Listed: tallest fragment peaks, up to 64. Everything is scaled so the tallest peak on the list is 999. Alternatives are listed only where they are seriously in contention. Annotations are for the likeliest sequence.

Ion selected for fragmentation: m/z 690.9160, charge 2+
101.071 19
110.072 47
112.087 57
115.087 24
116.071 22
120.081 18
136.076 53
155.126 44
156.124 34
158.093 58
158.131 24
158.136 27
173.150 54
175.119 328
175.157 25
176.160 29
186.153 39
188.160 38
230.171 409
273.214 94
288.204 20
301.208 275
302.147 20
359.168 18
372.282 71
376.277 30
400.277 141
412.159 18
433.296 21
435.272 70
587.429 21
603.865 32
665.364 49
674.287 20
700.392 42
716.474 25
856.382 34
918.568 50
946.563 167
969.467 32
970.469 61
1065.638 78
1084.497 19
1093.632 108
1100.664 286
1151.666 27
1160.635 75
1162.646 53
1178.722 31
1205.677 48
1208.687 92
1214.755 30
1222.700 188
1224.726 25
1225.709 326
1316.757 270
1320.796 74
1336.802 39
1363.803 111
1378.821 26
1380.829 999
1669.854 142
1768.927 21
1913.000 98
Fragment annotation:
y1 +R: 175.119
y2 +L: 288.204
y3 +F: 435.272
y5 +TE: 665.364
b1 +[+229.1629]-K[+229.1629]: 587.429
b2 +E: 716.474
b4 +TE: 946.563
b5 +F: 1093.632
b6^2+ +L: 603.865
y1-NH3: 158.093
a4: 918.568
a5: 1065.638
prec: 1380.829
immonium R-NH3: 112.087
immonium F: 120.081
tag ion: 230.171
Possible sequences:
- [+229.1629]-K[+229.1629]ETEFLR (almost certain)
Monoisotopic mass: 1379.8178 Da
Matched intensity: 43%
Bond coverage: 5 of 6
Residues whose order the peaks leave open: T3-E4

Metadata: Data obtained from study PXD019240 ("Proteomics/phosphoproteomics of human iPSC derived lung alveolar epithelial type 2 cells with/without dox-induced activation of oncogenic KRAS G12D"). The specimen is from Homo sapiens. Conditions of this sample: strain: iPSC line with NKX2-1 GFP and SFTPC tdTomato reporters; material: iPSC-derived alveolar epithelial type 2 cells; genotype: doxycycline-inducible KRAS G12D in AAVS1; extract: whole proteome; tmt mix: doxycycline vs vehicle. enzyme=trypsin. Acquisition was done on Q Exactive HF-X. Peaks come from MaxQuant's processed lists, in which most multiply charged fragments are given as 1+.